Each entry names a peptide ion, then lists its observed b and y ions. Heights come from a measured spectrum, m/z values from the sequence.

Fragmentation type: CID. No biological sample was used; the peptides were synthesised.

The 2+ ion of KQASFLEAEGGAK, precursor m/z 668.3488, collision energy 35
218.150 1 y2
257.161 6 b2
275.171 2 y3
328.198 6 b3
332.193 23 y4
415.230 3 b4
461.235 9 y5
531.267 2 b10++
532.273 34 y6
562.298 7 b5
595.296 60 b12++
604.301 12 y12++
661.315 33 y7
675.382 4 b6
774.399 40 y8
804.425 13 b7
875.462 5 b8
921.468 27 y9
1004.505 17 b9
1008.500 48 y10
1061.526 5 b10
1079.537 100 y11
1118.548 3 b11
1189.585 17 b12
1207.595 70 y12

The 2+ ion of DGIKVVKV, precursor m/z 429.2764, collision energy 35
173.056 1 b2
246.181 10 y2
286.140 4 b3
286.710 4 y5++
343.252 4 y6++
345.250 5 y3
370.737 6 b7++
371.763 100 y7++
414.235 2 b4
444.318 9 y4
513.303 11 b5
572.413 20 y5
612.372 50 b6
740.466 11 b7

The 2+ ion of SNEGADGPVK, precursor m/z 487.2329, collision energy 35
147.113 6 y1
202.082 39 b2
246.181 2 y2
331.125 30 b3
343.234 8 y3
386.695 5 y8++
388.146 15 b4
400.255 35 y4
443.717 10 y9++
459.183 73 b5
515.282 47 y5
574.210 16 b6
586.320 24 y6
631.232 2 b7
643.341 100 y7
772.384 78 y8
827.353 14 b9

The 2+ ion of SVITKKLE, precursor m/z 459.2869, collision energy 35
148.060 4 y1
187.108 20 b2
261.145 4 y2
300.192 5 b3
309.695 2 y5++
366.237 100 y6++
385.760 5 b7++
389.239 9 y3
401.239 17 b4
415.771 6 y7++
517.334 13 y4
618.382 43 y5
657.429 5 b6
731.466 48 y6
770.513 12 b7

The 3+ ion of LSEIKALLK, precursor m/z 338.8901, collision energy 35
147.113 2 y1
201.123 7 b2
222.663 2 y4++
260.197 2 y2
286.176 2 b5++
321.695 4 b6++
330.166 5 b3
343.252 3 y6++
373.281 1 y3
407.773 17 y7++
443.250 2 b4
444.318 8 y4
451.289 100 y8++
572.413 2 y5
685.497 1 y6